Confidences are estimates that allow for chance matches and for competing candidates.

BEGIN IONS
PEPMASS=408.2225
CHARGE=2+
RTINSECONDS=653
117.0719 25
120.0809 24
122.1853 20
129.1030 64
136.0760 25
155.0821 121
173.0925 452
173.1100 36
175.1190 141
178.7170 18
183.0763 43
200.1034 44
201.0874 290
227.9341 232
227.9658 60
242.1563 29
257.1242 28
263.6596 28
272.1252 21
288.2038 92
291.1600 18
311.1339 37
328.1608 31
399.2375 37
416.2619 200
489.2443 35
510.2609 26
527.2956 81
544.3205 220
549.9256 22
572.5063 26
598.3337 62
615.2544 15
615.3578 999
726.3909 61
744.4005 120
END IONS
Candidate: AEAQQLR, confident
Molecular formula: C33H58N12O12; Error: +0.9 ppm; Matched intensity: 77%; Backbone bonds with an ion: 6 of 6; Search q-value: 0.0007
What each peak is: 173.0925 a2 | 175.1190 y1 | 183.0763 b2-H2O | 200.1034 internal AQ | 201.0874 b2 | 257.1242 internal QQ | 272.1252 b3 | 288.2038 y2 | 328.1608 internal AQQ | 399.2375 y3-NH3 | 416.2619 y3 | 527.2956 y4-NH3 | 544.3205 y4 | 598.3337 y5-NH3 | 615.3578 y5 | 726.3909 y6-H2O | 744.4005 y6

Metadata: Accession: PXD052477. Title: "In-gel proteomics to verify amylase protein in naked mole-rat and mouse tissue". Species listed for the study: Mus musculus and Heterocephalus glaber. Sample conditions: extract: in-gel tryptic digest. enzyme=trypsin. The measurements used Orbitrap Exploris 480 as the mass spectrometer and HCD for fragmentation.